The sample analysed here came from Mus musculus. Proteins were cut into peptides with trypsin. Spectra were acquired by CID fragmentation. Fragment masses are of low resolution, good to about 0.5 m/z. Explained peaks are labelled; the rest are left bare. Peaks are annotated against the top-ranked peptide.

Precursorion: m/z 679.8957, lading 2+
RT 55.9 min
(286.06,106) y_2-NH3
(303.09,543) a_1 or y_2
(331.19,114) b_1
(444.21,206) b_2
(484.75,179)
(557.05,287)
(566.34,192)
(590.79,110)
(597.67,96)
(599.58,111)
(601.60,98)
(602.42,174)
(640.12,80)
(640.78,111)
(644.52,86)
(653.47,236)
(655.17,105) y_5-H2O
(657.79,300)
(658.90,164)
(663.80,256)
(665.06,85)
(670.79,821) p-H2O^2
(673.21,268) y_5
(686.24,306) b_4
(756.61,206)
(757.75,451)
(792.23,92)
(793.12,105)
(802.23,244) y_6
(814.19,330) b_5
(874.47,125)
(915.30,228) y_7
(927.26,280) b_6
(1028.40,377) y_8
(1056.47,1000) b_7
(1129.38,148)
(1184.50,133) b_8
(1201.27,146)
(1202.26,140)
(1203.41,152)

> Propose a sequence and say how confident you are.
[+229.1629]-TLIEQIEQR
Reliability: 0.99
Competing matches: none

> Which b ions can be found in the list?
b1, b2, b4, b5, b6, b7 and b8.

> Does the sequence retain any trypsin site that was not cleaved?
No, none.